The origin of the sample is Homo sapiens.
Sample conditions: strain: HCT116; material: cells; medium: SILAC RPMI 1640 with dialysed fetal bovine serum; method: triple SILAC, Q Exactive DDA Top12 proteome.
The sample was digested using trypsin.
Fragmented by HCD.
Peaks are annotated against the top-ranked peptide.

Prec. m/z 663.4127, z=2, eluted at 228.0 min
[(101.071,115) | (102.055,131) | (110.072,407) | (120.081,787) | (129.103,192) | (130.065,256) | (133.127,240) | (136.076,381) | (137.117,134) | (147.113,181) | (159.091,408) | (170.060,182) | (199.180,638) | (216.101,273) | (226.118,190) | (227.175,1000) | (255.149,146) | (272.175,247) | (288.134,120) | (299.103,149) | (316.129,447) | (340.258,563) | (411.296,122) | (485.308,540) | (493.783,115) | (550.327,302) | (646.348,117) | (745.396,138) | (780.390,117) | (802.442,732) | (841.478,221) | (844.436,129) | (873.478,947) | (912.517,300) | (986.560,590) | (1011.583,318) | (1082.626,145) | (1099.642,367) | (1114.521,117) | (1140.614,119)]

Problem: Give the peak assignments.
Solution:
ion	m/z
y1 +K	147.113
y5	646.348
y7 +GV	802.442
y8 +A	873.478
y9 +L	986.560
y9²⁺	493.783
y10 +L	1099.642
y10²⁺	550.327
b2 +LL	227.175
b3 +L	340.258
y1-H2O	129.103
y10-NH3	1082.626
a2	199.180
internal-LLLA	411.296

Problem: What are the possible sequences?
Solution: LLLLAGVDRLDK
Confidence: near certain, 99%